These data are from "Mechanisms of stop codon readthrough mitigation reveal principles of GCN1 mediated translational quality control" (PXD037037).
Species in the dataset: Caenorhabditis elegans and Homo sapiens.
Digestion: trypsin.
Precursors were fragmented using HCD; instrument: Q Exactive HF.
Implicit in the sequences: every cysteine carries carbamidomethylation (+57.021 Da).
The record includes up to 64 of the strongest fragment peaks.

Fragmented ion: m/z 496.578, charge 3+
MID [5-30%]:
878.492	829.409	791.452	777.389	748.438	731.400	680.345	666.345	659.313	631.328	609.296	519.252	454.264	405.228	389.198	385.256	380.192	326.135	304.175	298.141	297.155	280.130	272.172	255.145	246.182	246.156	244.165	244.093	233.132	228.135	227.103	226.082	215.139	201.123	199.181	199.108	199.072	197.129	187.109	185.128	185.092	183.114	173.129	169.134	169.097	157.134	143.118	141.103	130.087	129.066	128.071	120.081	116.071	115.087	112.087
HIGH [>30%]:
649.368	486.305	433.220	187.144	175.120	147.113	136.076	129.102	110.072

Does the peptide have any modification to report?
Nope.

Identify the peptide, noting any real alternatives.
RFEPEYYEQVK
Assignment confidence: 0.99

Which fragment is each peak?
{"112.087": "imm(R-17)", "120.081": "imm(F)", "129.102": "y1-18", "130.087": "y1-17", "136.076": "imm(Y)", "147.113": "y1", "246.182": "y2", "304.175": "b2", "405.228": "a3", "433.220": "b3", "519.252": "y8-18^2+", "659.313": "b5", "666.345": "y5", "829.409": "y6"}

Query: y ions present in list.
y1, y2, y5 and y6.

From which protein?
Bromo domain-containing protein (pbrm-1, G5EEY5, Caenorhabditis elegans), residues 76 to 86.